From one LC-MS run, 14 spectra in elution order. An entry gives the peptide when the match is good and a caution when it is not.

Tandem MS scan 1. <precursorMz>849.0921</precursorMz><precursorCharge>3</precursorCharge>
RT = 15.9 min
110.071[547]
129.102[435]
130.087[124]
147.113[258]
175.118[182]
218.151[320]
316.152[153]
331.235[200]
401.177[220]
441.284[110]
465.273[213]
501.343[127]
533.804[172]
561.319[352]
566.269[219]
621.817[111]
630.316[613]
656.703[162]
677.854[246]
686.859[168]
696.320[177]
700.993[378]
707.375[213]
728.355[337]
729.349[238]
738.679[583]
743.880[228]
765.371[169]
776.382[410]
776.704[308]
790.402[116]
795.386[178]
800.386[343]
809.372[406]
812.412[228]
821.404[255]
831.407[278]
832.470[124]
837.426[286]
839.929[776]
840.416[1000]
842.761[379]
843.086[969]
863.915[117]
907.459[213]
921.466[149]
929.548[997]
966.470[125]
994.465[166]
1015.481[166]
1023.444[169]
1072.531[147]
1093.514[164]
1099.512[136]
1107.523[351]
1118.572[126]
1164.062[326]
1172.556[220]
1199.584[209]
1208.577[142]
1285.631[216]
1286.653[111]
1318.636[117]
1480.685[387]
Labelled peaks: y1 +K at 147.113 | y2 +A at 218.151 | y3 +L at 331.235 | y5 +GL at 501.343 | y9 at 921.466 | y11 +NH at 1172.556 | y12 +L at 1285.631 | y13²⁺ +K at 707.375 | y16²⁺ +GAH at 839.929 | y20²⁺ at 1072.531 | b3 +RED at 401.177 | b6 +LNH at 765.371 | b9 +TGA at 994.465 | b10²⁺ +H at 566.269 | b11²⁺ +K at 630.316 | b12²⁺ +L at 686.859 | b13²⁺ +N at 743.880 | b14²⁺ +H at 812.412 | b15²⁺ +C at 863.915 | b20²⁺ at 1107.523 | b21²⁺ +L at 1164.062 | b22²⁺ +A at 1199.584 | y1-H2O at 129.102 | y1-NH3 at 130.087 | y16-NH3²⁺ at 831.407 | b12-H2O²⁺ at 677.854 | precursor-H2O³⁺ at 842.761 | precursor-NH3³⁺ at 843.086 | immonium H at 110.071
Sequences that fit: {"REDLNHTGAHKLNHCMGEGLLAK at M+1": 0.99}
Bonds covered: 14 of 22; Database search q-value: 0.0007

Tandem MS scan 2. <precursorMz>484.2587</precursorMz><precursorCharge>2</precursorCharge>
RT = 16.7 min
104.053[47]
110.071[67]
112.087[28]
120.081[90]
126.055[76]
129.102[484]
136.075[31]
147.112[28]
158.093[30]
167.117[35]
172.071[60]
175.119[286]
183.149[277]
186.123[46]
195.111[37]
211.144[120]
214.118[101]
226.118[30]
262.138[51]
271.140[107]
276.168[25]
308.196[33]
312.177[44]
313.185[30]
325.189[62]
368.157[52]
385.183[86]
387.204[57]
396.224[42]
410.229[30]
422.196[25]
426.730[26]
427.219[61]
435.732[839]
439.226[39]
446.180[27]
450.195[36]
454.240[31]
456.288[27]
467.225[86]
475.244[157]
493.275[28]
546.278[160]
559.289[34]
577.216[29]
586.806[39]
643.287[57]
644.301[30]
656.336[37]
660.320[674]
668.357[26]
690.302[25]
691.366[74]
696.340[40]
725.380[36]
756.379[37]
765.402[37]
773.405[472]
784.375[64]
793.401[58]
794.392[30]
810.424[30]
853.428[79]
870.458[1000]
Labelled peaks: y1 +R at 175.119 | y2 +H at 312.177 | y3 +Y at 475.244 | y4 +A at 546.278 | y5 +N at 660.320 | y6 +L at 773.405 | y6²⁺ at 387.204 | y7 +P at 870.458 | y7²⁺ at 435.732 | b2 +PP at 195.111 | b3 +L at 308.196 | b5 +NA at 493.275 | b6 +Y at 656.336 | b7 +H at 793.401 | y1-NH3 at 158.093 | y5-NH3 at 643.287 | y6-NH3 at 756.379 | y7-NH3 at 853.428 | y7-NH3²⁺ at 427.219 | a2 at 167.117 | a7 at 765.402 | internal PL-CO at 183.149 | internal PL at 211.144 | internal PLN at 325.189 | internal PLNA at 396.224 | internal PLNAY at 559.289 | internal PLNAYH at 696.340 | immonium H at 110.071 | immonium R-NH3 at 112.087 | immonium Y at 136.075
Sequences that fit: {"PPLNAYHR": 0.99}
Bonds covered: 7 of 7; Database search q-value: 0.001

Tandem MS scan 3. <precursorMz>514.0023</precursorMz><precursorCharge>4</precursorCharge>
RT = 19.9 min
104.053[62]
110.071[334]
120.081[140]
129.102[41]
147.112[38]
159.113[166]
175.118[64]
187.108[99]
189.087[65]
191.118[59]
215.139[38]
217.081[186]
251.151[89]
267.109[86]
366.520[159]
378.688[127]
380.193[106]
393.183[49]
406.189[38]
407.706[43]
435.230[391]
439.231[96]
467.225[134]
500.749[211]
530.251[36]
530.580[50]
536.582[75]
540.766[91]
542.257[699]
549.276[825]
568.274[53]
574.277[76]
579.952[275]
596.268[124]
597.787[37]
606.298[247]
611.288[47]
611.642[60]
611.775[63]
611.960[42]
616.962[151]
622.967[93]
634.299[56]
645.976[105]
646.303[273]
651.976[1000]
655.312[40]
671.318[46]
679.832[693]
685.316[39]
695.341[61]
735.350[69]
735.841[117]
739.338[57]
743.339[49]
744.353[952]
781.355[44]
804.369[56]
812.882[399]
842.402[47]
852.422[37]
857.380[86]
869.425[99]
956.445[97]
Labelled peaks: y1 +R at 175.118 | y3 +GC(+71.04) at 406.189 | y6²⁺ +GHR at 378.688 | y7²⁺ +L at 435.230 | y8²⁺ +M at 500.749 | y9²⁺ +P at 549.276 | y9³⁺ at 366.520 | y10²⁺ +N at 606.298 | y11²⁺ +F at 679.832 | y12²⁺ +E at 744.353 | y13²⁺ +H at 812.882 | y13³⁺ at 542.257 | y14²⁺ +L at 869.425 | y14³⁺ at 579.952 | y15³⁺ +E at 622.967 | y16³⁺ +S at 651.976 | b2 +VS at 187.108 | b6 at 695.341 | b7 +F at 842.402 | b8 +N at 956.445 | y6-NH3 at 739.338 | y7-NH3 at 852.422 | y9-NH3²⁺ at 540.766 | y10-NH3²⁺ at 597.787 | y11-NH3²⁺ at 671.318 | y12-H2O²⁺ at 735.350 | y12-NH3²⁺ at 735.841 | y13-NH3²⁺ at 804.369 | a2 at 159.113 | internal SE-CO at 189.087 | internal SE at 217.081 | internal LH at 251.151 | internal HE at 267.109 | internal ELH at 380.193 | internal SELH at 467.225 | immonium M at 104.053 | immonium H at 110.071 | immonium F at 120.081
Sequences that fit: {"VSELHEFNPMLGHRGC(+71.04)R": 0.70}

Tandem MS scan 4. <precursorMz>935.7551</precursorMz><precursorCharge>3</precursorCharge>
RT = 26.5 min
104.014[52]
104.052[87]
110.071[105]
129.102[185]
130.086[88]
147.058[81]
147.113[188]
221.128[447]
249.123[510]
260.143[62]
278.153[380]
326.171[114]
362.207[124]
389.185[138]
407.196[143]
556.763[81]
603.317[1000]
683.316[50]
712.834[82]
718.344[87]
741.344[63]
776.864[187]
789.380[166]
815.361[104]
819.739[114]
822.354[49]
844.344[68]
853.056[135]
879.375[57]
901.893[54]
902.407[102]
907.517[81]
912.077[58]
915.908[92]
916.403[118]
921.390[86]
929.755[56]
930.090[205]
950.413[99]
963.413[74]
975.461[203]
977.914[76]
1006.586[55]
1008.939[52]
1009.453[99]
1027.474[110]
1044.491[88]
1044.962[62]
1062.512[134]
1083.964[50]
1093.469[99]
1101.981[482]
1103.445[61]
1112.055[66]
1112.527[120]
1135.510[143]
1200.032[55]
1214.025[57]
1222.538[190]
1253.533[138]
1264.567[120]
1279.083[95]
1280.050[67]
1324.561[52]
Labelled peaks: y1 +K at 147.113 | y2 +M at 278.153 | y3 +E at 407.196 | y5 +PV at 603.317 | y6 +D at 718.344 | y7 +A at 789.380 | y8 +W at 975.461 | y9 +H at 1112.527 | y9²⁺ at 556.763 | y12²⁺ +PTN at 712.834 | y13²⁺ +G at 741.344 | y14²⁺ +A at 776.864 | y17²⁺ +EED at 963.413 | y18²⁺ +K at 1027.474 | y20²⁺ +SE at 1135.510 | y21²⁺ +C(+71.04) at 1222.538 | b2 +TF at 249.123 | b3 +I at 362.207 | b10 at 1253.533 | b11 +A at 1324.561 | b16²⁺ at 915.908 | b17²⁺ +W at 1008.939 | b19²⁺ +AD at 1101.981 | b21²⁺ +PV at 1200.032 | b22²⁺ +E at 1264.567 | y1-H2O at 129.102 | y1-NH3 at 130.086 | y2-H2O at 260.143 | y3-H2O at 389.185 | y21-NH3²⁺ at 1214.025 | b19-NH3²⁺ at 1093.469 | a2 at 221.128 | precursor-H2O³⁺ at 929.755 | internal PVE at 326.171 | immonium M at 104.052 | immonium H at 110.071 | b16²⁺ M+1 at 916.403
Sequences that fit: {"TFIC(+71.04)SEKEEDAGPTNHWADPVEMK": 0.90}
Bonds covered: 16 of 23; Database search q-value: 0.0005

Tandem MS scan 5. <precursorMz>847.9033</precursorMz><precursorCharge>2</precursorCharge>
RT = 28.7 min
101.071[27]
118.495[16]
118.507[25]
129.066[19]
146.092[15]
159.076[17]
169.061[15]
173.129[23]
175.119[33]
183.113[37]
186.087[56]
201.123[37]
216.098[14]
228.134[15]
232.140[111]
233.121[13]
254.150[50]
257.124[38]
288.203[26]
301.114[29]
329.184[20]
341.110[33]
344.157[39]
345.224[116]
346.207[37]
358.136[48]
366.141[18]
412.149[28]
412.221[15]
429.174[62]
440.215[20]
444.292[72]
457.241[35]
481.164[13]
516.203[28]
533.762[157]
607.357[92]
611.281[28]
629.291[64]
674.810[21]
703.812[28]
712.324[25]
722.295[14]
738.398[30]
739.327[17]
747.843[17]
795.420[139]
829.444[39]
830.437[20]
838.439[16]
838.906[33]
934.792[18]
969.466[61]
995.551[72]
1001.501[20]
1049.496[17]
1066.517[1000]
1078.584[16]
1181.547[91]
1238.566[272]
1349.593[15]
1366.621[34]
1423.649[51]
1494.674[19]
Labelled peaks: y1 +R at 175.119 | y2 +G at 232.140 | y3 +L at 345.224 | y4 +V at 444.292 | y5 +Y at 607.357 | y6 +M at 738.398 | y7 +G at 795.420 | y8 +C(+71.04) at 969.466 | y9 +P at 1066.517 | y9²⁺ at 533.762 | y10 +D at 1181.547 | y11 +G at 1238.566 | y12 +Q at 1366.621 | y13 +G at 1423.649 | y13²⁺ at 712.324 | y14 +A at 1494.674 | y14²⁺ at 747.843 | b2 +LS at 201.123 | b4 +AG at 329.184 | b5 +Q at 457.241 | b7 +GD at 629.291 | y9-NH3 at 1049.496 | y12-NH3 at 1349.593 | y12-H2O²⁺ at 674.810 | y13-NH3²⁺ at 703.812 | y14-NH3²⁺ at 739.327 | b2-H2O at 183.113 | b3-H2O at 254.150 | b5-NH3 at 440.215 | b7-H2O at 611.281 | a2 at 173.129 | precursor-H2O²⁺ at 838.906 | internal AG at 129.066 | internal SA at 159.076 | internal GQ at 186.087 | internal SAG at 216.098 | internal AGQ at 257.124 | internal QGD at 301.114 | internal SAGQ at 344.157 | internal GQGD at 358.136 | immonium Q at 101.071
Sequences that fit: {"LSAGQGDPC(+71.04)GMYVLGR": 0.90}
Bonds covered: 14 of 15; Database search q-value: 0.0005

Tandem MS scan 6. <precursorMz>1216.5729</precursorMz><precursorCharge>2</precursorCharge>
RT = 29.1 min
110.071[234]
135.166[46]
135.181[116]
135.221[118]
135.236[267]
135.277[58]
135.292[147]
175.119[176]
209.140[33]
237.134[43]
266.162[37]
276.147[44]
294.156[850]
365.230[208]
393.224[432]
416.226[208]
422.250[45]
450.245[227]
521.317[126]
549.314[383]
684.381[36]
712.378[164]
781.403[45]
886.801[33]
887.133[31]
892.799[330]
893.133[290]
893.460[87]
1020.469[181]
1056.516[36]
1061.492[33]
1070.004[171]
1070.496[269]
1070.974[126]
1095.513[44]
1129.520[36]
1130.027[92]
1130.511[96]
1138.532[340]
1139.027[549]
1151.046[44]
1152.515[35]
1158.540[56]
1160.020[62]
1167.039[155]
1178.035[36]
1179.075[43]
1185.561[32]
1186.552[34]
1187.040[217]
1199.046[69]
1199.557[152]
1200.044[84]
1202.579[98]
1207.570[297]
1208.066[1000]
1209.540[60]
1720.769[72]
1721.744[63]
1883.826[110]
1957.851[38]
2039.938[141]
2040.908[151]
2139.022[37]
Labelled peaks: y1 +R at 175.119 | y15 at 1720.769 | y16 +Y at 1883.826 | y18 +GV at 2039.938 | y18²⁺ at 1020.469 | y19 +V at 2139.022 | y19²⁺ at 1070.004 | y20²⁺ +H at 1138.532 | y21²⁺ +G at 1167.039 | b3 +VGH at 294.156 | b4 +V at 393.224 | b5 +G at 450.245 | b6 +V at 549.314 | b7 +Y at 712.378 | b21²⁺ at 1129.520 | y19-NH3²⁺ at 1061.492 | y20-NH3²⁺ at 1130.027 | y21-NH3²⁺ at 1158.540 | b3-H2O at 276.147 | a3 at 266.162 | a4 at 365.230 | a5 at 422.250 | a6 at 521.317 | a7 at 684.381 | precursor-H2O²⁺ at 1207.570 | precursor-NH3²⁺ at 1208.066 | internal HV-CO at 209.140 | internal HV at 237.134 | immonium H at 110.071 | y20²⁺ M+1 at 1139.027
Sequences that fit: {"VGHVGVYCD(-18.01)GPMLM(+15.99)NENKLVCR": 0.15, "VGHVGVYCD(-18.01)GPM(+15.99)LMNENKLVCR": 0.10, "VGHVGVYCDGPM(+15.99)LMNE(-18.01)NKLVCR": 0.10}
The fragments leave the site open.

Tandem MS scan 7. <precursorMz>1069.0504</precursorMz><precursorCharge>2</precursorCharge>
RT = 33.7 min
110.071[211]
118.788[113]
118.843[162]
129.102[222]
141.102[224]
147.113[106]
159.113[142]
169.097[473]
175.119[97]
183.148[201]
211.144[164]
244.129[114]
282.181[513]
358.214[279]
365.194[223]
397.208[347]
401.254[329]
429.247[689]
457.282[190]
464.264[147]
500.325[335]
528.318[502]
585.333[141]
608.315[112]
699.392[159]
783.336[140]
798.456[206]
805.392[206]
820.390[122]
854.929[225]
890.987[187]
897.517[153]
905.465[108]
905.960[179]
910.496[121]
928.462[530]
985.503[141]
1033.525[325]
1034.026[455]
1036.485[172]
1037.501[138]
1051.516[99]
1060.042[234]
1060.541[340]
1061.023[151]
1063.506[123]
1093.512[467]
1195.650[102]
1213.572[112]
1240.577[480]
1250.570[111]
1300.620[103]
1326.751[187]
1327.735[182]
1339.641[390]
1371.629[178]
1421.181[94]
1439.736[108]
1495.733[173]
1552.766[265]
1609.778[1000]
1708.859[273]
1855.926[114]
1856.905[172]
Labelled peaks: y1 +K at 147.113 | y3 +YS at 397.208 | y6 +PC(+71.04)D at 783.336 | y8 +PR at 1036.485 | y9 +G at 1093.512 | y10 +F at 1240.577 | y11 +V at 1339.641 | y13 +GV at 1495.733 | y14 +G at 1552.766 | y15 +G at 1609.778 | y15²⁺ at 805.392 | y16 +V at 1708.859 | y16²⁺ at 854.929 | y17 +F at 1855.926 | y17²⁺ at 928.462 | y19²⁺ +PI at 1033.525 | b2 +AP at 169.097 | b3 +I at 282.181 | b4 +F at 429.247 | b5 +V at 528.318 | b6 +G at 585.333 | b8 +GG at 699.392 | b9 +V at 798.456 | b10 +V at 897.517 | y1-H2O at 129.102 | a2 at 141.102 | a4 at 401.254 | a5 at 500.325 | precursor-H2O²⁺ at 1060.042 | precursor-NH3²⁺ at 1060.541 | internal PI-CO at 183.148 | internal PI at 211.144 | internal PIF at 358.214 | internal PIFV at 457.282 | y19²⁺ M+1 at 1034.026
Sequences that fit: {"APIFVGGGVVFGPRPC(+71.04)DYSK": 0.70}

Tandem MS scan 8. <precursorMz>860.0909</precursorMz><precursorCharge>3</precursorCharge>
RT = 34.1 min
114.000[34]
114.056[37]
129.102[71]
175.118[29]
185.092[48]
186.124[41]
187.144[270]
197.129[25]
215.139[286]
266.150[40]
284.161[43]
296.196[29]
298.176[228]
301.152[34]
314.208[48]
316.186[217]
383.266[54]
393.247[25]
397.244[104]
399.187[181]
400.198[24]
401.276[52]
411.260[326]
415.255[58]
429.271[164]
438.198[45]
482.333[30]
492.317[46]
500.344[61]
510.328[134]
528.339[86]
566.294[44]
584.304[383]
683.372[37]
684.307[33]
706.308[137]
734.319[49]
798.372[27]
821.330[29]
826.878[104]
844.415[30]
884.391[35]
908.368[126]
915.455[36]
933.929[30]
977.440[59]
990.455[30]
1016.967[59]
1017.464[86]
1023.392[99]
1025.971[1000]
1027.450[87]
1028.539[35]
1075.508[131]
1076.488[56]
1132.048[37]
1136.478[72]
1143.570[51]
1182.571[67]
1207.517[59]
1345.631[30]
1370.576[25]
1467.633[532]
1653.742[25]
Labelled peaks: y1 +R at 175.118 | y5 at 706.308 | y6 +D at 821.330 | y7 +S at 908.368 | y8 +D at 1023.392 | y9 +L at 1136.478 | y10 +A at 1207.517 | y11 +Y at 1370.576 | y12 +P at 1467.633 | y12²⁺ at 734.319 | y13²⁺ +K at 798.372 | y14²⁺ +G at 826.878 | y15²⁺ +D at 884.391 | y16²⁺ +V at 933.929 | y17²⁺ +S at 977.440 | y18²⁺ +P at 1025.971 | y19²⁺ +V at 1075.508 | y20²⁺ +L at 1132.048 | y21²⁺ +T at 1182.571 | b2 +TL at 215.139 | b3 +T at 316.186 | b4 +L at 429.271 | b5 +V at 528.339 | y18-H2O²⁺ at 1016.967 | y18-NH3²⁺ at 1017.464 | b2-H2O at 197.129 | b3-H2O at 298.176 | b4-H2O at 411.260 | b5-H2O at 510.328 | a2 at 187.144 | a4 at 401.276 | a5 at 500.344 | internal PS at 185.092 | internal GK at 186.124 | internal VPS-H2O at 266.150 | internal VPS at 284.161 | internal TLV-H2O at 296.196 | internal DGK at 301.152 | internal TLV at 314.208 | internal LVPS at 397.244 | internal PSVD at 399.187 | internal PSVDGK at 584.304
Sequences that fit: {"TLTLVPSVDGKPYALDSDGNC(+71.04)WR": 0.70}

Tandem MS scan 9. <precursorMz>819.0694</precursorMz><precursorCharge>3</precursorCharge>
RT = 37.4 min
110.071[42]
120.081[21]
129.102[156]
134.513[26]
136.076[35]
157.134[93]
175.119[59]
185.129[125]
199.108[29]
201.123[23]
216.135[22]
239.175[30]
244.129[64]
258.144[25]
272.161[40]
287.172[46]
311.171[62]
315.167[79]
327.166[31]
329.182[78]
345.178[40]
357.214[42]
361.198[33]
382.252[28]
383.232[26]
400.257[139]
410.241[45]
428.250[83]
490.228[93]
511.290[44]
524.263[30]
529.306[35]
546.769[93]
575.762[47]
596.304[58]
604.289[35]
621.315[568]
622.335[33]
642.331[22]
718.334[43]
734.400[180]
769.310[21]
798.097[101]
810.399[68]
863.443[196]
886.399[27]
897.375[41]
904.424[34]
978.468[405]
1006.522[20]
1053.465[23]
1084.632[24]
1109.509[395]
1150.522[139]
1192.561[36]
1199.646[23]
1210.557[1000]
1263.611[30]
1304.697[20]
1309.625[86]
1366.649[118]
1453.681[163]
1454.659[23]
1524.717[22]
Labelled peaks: y7 at 769.310 | y9 +GA at 897.375 | y11 +GV at 1053.465 | y12 +P at 1150.522 | y12²⁺ at 575.762 | y13 +L at 1263.611 | y21²⁺ at 1006.522 | b2 +TP at 199.108 | b10²⁺ at 490.228 | b11²⁺ +L at 546.769 | b12²⁺ +V at 596.304 | b13 +L at 1304.697 | y1-H2O at 129.102 | y2-H2O at 258.144 | y3-H2O at 329.182 | immonium H at 110.071 | immonium F at 120.081
Sequences that fit: {"TPEDAAGVTHLVLPGVGAFGDCAEK at M+1": 0.90}
Bonds covered: 9 of 24; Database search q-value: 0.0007

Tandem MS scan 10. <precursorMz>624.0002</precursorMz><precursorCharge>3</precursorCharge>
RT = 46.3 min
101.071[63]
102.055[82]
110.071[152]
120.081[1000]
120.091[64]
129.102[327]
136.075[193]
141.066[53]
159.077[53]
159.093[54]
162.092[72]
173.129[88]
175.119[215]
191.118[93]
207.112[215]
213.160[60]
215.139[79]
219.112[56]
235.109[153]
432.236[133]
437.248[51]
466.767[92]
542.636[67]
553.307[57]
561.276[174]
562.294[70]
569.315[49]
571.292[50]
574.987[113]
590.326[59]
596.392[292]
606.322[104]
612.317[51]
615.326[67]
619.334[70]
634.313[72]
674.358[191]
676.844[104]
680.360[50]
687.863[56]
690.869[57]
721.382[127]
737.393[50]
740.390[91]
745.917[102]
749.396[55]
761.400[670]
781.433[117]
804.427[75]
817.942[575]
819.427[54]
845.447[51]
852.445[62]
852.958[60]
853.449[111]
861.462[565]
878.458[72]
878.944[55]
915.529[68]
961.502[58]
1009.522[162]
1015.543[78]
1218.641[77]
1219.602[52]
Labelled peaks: y1 +R at 175.119 | y3 +WA at 432.236 | y4 +E at 561.276 | y5 +L at 674.358 | y6 +S at 761.400 | y10 at 1218.641 | y11²⁺ +R at 687.863 | y13²⁺ +LF at 817.942 | y14²⁺ +S at 861.462 | b2 +FS at 235.109 | b8 at 1009.522 | y14-H2O²⁺ at 852.445 | y14-NH3²⁺ at 852.958 | b7-NH3 at 878.458 | a2 at 207.112 | immonium E at 102.055 | immonium F at 120.081 | immonium W at 159.093
Sequences that fit: {"FSLFRPFNVSLEWAR at M+1": 0.99}
Bonds covered: 10 of 14; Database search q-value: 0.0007

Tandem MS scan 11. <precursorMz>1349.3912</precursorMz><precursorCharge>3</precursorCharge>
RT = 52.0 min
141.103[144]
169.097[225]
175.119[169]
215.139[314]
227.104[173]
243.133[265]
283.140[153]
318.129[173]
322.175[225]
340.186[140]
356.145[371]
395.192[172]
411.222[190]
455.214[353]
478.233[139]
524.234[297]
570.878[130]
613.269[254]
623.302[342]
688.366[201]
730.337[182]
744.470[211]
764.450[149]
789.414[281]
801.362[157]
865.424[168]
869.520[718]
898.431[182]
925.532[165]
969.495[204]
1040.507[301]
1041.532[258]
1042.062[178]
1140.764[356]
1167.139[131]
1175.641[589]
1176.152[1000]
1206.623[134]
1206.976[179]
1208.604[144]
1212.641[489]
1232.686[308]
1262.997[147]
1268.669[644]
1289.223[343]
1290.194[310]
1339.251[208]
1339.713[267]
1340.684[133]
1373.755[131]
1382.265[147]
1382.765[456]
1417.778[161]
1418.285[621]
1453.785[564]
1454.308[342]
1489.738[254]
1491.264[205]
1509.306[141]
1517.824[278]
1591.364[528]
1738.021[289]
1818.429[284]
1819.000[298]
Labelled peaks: y1 +R at 175.119 | y6 at 744.470 | y10 at 1140.764 | y10²⁺ at 570.878 | y14²⁺ at 764.450 | y16 +PI at 1738.021 | y16²⁺ at 869.520 | y22²⁺ at 1175.641 | y25²⁺ +VIN(+0.98) at 1339.251 | y26²⁺ +S at 1382.765 | y27²⁺ +A at 1418.285 | y28²⁺ +A at 1453.785 | y29²⁺ +Q at 1517.824 | y30²⁺ +F at 1591.364 | y34²⁺ at 1818.429 | y36³⁺ +PA at 1268.669 | b2 +EL at 243.133 | b3 +P at 340.186 | b4 +A at 411.222 | b8 at 865.424 | y22-NH3²⁺ at 1167.139 | y26-H2O²⁺ at 1373.755 | y29-NH3²⁺ at 1509.306 | b3-H2O at 322.175 | a2 at 215.139 | internal PA-CO at 141.103 | internal PA at 169.097 | internal PE at 227.104 | internal PGQ at 283.140 | internal PEE at 356.145 | internal PAPE at 395.192 | internal PEEV at 455.214 | internal PAPEE at 524.234 | internal PAPEEV at 623.302 | internal PEEVFQ at 730.337 | y22²⁺ M+1 at 1176.152
Sequences that fit: {"ELPAPEEVFQAASVIN(+0.98)PGQMAQPINTGDGILLTQLVKR": 0.25, "ELPAPEEVFQAASVINPGQ(+0.98)MAQPINTGDGILLTQLVKR": 0.15, "ELPAPEEVFQAASVINPGQMAQ(+0.98)PINTGDGILLTQLVKR": 0.15, "ELPAPEEVFQ(+0.98)AASVINPGQMAQPINTGDGILLTQLVKR": 0.15}
The fragments leave the site open.

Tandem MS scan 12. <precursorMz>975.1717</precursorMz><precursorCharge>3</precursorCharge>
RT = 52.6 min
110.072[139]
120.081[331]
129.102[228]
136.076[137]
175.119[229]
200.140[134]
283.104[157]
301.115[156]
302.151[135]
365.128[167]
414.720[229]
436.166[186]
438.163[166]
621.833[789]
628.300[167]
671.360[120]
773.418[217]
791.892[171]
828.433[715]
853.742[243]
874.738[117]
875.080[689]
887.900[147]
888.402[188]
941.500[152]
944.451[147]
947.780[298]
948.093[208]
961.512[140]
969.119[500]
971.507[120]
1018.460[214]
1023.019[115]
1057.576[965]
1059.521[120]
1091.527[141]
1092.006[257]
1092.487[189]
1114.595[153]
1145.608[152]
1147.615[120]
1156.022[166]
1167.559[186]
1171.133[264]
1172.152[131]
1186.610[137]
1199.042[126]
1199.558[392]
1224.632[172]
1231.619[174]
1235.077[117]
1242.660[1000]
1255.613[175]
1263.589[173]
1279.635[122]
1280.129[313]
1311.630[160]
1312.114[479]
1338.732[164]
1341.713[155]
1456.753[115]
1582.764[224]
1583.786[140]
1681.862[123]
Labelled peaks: -
Sequences that fit: not identified

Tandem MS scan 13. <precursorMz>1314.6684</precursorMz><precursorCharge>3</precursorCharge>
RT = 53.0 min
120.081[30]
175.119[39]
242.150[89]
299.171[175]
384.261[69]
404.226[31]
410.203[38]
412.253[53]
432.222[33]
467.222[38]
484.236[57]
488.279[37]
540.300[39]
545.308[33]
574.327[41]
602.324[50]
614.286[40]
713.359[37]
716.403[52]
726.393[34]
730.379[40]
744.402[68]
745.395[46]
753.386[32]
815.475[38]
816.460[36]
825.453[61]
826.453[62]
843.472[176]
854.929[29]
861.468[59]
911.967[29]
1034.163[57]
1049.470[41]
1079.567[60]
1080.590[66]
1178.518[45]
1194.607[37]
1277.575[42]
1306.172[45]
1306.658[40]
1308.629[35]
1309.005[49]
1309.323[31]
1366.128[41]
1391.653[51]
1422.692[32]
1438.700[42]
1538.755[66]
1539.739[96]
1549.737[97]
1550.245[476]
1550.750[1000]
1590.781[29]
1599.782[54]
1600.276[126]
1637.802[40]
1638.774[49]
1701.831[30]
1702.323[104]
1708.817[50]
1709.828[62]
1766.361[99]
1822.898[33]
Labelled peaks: y1 +R at 175.119 | y4 +ELA at 488.279 | y8 at 861.468 | y10 +AF at 1079.567 | y10²⁺ at 540.300 | y11 +D at 1194.607 | y13 +N(+0.98)E at 1438.700 | y14 +T at 1539.739 | y15 +V at 1638.774 | y16 +A at 1709.828 | y17 +I at 1822.898 | y17²⁺ at 911.967 | y24²⁺ at 1308.629 | y25²⁺ +D at 1366.128 | y26²⁺ +L at 1422.692 | y29²⁺ +PGT at 1550.245 | y30²⁺ +V at 1599.782 | y32²⁺ +GF at 1701.831 | b2 +IQ at 242.150 | b3 +G at 299.171 | b4 +I at 412.253 | b8 at 744.402 | b9 +V at 843.472 | y30-H2O²⁺ at 1590.781 | b8-H2O at 726.393 | b9-H2O at 825.453 | b9-NH3 at 826.453 | b12-H2O at 1080.590 | a4 at 384.261 | a8 at 716.403 | a9 at 815.475 | precursor-NH3³⁺ at 1309.005 | internal PGTLD at 484.236 | immonium F at 120.081 | y29²⁺ M+1 at 1550.750 | y30²⁺ M+1 at 1600.276 | y32²⁺ M+1 at 1702.323
Sequences that fit: {"IQGIGAGFVPGTLDTSVYDEVIAVTN(+0.98)EDAFSTGKELAR": 0.90}
Bonds covered: 19 of 37; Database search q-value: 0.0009

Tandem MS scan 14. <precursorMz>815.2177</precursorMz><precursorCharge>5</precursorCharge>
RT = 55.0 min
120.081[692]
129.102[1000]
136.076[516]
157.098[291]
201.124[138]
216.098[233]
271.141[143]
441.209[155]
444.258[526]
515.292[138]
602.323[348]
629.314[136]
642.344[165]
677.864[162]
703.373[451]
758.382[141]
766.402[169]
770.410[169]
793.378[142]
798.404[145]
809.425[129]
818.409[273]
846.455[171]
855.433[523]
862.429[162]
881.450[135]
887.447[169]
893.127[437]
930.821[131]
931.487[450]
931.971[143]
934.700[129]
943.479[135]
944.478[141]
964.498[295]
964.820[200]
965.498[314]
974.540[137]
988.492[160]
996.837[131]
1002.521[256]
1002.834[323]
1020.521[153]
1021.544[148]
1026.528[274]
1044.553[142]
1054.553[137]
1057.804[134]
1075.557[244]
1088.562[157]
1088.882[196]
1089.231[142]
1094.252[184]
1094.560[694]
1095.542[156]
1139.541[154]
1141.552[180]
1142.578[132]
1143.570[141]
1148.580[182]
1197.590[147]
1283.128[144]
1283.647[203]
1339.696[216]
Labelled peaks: y4 at 444.258 | y5 +A at 515.292 | y6 +S at 602.323 | y7 +T at 703.373 | y8 +D at 818.409 | y17²⁺ at 943.479 | y21²⁺ at 1197.590 | y23³⁺ +GI at 855.433 | y24³⁺ +L at 893.127 | y25³⁺ +L at 930.821 | y26³⁺ +T at 964.498 | y27³⁺ +N at 1002.521 | y31³⁺ at 1148.580 | b2 +GV at 157.098 | b3 +N at 271.141 | b25²⁺ at 1339.696 | b5-H2O at 441.209 | b20-H2O²⁺ at 1020.521 | a2 at 129.102 | internal NT at 216.098 | immonium F at 120.081 | immonium Y at 136.076
Sequences that fit: {"GVNTSAVYGFANTLLGILEHERPTHIAAC(+71.04)FDTSAPTAR": 0.35}

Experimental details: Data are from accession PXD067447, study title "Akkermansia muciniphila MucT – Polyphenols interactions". The sample was prepared from Akkermansia muciniphila ATCC BAA-835. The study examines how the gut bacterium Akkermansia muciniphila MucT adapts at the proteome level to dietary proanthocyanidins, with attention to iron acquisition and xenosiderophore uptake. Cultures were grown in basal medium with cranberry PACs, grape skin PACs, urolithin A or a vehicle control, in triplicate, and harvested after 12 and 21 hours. The sample: strain: MucT (ATCC BAA-835); material: cells; medium: basal medium; treatment: vehicle control; time: 21 h. Proteolysis: trypsin. Instrument = Orbitrap Exploris 480; fragmentation = HCD.